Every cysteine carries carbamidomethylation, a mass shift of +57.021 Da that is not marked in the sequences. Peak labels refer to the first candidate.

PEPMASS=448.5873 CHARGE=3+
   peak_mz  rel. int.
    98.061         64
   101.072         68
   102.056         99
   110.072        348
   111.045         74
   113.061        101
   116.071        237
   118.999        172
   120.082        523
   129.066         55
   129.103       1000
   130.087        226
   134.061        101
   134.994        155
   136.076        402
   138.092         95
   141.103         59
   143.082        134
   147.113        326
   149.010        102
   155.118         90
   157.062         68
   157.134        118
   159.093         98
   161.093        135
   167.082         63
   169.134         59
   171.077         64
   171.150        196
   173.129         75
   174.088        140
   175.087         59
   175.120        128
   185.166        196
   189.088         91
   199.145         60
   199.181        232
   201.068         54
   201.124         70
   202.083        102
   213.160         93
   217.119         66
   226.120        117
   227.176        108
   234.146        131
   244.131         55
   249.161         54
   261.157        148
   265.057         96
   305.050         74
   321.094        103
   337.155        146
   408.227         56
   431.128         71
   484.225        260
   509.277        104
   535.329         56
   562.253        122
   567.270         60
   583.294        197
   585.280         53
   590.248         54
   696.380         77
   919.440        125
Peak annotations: Imm-E 102.056; y1-H2O 129.103; y1-NH3 130.087; y1 147.113; a2 199.181; b2 227.176; y8 919.440
Putative peptide: ILVVDDDEKAVK [90%]
Modified residues: none
Chemical formula: C59H102N14O21
Calculated monoisotopic mass: 1342.7344 Da
Mass error: +4.2 ppm
Matched intensity: 24%
Bonds covered: 3 of 11
Species: Kuenenia stuttgartiensis
Observed mass: 1342.740 Da

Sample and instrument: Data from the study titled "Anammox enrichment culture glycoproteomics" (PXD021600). The study covers Candidatus Kuenenia stuttgartensis and Candidatus Brocadia sapporoensis. Conditions of this sample: material: enrichment culture biomass. Digestion protease: trypsin. Spectra from Q Exactive, fragmentation method HCD.